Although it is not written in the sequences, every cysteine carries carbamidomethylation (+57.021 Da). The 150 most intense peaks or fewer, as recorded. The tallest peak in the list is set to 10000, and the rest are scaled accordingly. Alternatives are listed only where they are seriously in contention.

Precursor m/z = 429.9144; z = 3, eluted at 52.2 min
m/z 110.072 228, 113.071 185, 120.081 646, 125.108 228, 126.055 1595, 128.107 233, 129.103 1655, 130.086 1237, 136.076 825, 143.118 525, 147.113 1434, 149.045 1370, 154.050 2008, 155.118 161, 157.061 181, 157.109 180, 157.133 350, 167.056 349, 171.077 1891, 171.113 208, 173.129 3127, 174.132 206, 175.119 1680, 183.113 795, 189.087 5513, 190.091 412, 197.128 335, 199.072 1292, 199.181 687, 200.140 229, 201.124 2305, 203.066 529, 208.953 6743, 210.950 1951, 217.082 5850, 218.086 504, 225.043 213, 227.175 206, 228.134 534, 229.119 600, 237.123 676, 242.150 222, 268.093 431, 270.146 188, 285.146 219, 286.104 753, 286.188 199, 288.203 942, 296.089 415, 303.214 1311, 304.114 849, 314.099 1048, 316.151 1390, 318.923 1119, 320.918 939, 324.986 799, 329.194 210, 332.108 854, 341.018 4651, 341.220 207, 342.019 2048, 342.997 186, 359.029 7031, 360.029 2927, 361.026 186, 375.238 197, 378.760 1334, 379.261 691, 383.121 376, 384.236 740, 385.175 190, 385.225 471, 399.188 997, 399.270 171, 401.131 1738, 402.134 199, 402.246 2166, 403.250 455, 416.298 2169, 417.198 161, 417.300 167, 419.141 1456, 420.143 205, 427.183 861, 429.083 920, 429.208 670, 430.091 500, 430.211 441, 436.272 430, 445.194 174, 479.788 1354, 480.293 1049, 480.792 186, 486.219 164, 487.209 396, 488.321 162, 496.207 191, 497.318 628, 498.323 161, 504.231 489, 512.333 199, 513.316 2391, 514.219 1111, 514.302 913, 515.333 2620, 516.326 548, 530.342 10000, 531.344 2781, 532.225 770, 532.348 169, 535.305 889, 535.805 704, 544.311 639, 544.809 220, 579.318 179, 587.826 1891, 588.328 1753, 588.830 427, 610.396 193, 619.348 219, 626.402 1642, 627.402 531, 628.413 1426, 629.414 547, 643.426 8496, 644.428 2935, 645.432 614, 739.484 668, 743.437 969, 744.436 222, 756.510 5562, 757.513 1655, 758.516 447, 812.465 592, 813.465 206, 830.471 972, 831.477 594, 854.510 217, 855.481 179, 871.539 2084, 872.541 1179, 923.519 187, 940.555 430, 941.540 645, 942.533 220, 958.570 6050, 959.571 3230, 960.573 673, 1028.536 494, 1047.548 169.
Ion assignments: y1 +K 147.11, y2 +R 303.21, y3 +L 416.30, y4 +N 530.34, y5 +L 643.43, y6 +L 756.51, y6++ 378.76, y7 +D 871.54, y7++ 436.27, y8 +S 958.57, y8++ 479.79, y9++ +E 544.31, y10++ +S 587.83, b2 +IS 201.12, b4 +ES 417.20, b5 +D 532.23, y1-H2O 129.10, y1-NH3 130.09, y2-NH3 286.19, y3-NH3 399.27, y3-NH3++ 200.14, y4-H2O 512.33, y4-NH3 513.32, y5-NH3 626.40, y6-NH3 739.48, y7-NH3 854.51, y8-H2O 940.56, y8-NH3 941.54, y9-H2O++ 535.31, y10-NH3++ 579.32, b2-H2O 183.11, b4-H2O 399.19, b5-H2O 514.22, a2 173.13, a5 504.23, internal SE-CO 189.09, internal SE-H2O 199.07, internal LL-CO 199.18, internal SD 203.07, internal SE 217.08, internal LL 227.18, internal LN 228.13, internal DL 229.12, internal SES-H2O 286.10, internal SES 304.11, internal ESD-H2O 314.10, internal SDL 316.15, internal ESD 332.11, internal LLN 341.22, internal NLR 384.24, internal SESD 419.14, internal ESDL 445.19, internal LNLR 497.32, a2 isotope 174.13, internal SE-CO isotope 190.09, internal SE isotope 218.09, y6++ isotope 379.26, y3 isotope 417.30, internal SESD isotope 420.14, y8++ isotope 480.29, y8++ 2nd isotope 480.79, internal LNLR isotope 498.32, y4 isotope 531.34, y4 2nd isotope 532.35, y9-H2O++ isotope 535.81, y9++ isotope 544.81, y10++ isotope 588.33, y10++ 2nd isotope 588.83, y5-NH3 isotope 627.40, y5 isotope 644.43, y5 2nd isotope 645.43, y6 isotope 757.51, y6 2nd isotope 758.52, y7 isotope 872.54, y8 isotope 959.57, y8 2nd isotope 960.57
ID: ISESDLLNLRK
Confidence in the match: 0.99
Modified residues: none
Elemental formula: C55H98N16O19
Precursor error: +1.5 ppm
Cleavages seen: 10 of 10
Source protein: Transketolase-like protein 2 (TKTL2, Q9H0I9)
Protein positions: 93-103

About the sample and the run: The sample was prepared from Homo sapiens. Fragmentation method: HCD.